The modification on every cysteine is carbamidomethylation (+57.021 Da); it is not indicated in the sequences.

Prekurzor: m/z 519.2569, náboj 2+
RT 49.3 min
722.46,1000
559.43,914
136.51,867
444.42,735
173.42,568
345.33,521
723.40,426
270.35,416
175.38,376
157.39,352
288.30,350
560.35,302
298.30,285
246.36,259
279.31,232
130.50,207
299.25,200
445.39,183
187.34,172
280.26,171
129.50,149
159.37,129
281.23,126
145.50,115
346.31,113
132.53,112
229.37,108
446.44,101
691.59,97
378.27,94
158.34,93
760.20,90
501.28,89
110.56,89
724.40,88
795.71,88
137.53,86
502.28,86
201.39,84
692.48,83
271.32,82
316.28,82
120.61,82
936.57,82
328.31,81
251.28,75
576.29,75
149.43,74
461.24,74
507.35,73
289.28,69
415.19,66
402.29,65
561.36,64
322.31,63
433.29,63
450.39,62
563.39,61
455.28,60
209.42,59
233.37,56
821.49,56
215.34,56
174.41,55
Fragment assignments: 175.38 = y1 +R | 246.36 = y2 +A | 345.33 = y3 +V | 444.42 = y4 +V | 559.43 = y5 +D | 722.46 = y6 +Y | 316.28 = b2 +EW | 328.31 = y3-NH3 | 298.30 = b2-H2O | 461.24 = b3-H2O | 576.29 = b4-H2O | 288.30 = a2 | 445.39 = y4 iso1 | 560.35 = y5 iso1 | 723.40 = y6 iso1
Peptide: EWYDVVAR (99%)
Molecular formula: C48H68N12O14
Monoisotopic mass: 1036.4978 Da
Explained intensity: 46%
Bond coverage: 6 of 7
Protein's organism: Trypanosoma brucei
Precursor neutral mass: 1036.499 Da

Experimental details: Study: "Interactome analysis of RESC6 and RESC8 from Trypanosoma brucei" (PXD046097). Source organism: Trypanosoma brucei. Protease: trypsin. Acquired on Orbitrap Fusion Lumos with HCD. Fragments were measured at unit resolution, so match them within 0.5 m/z.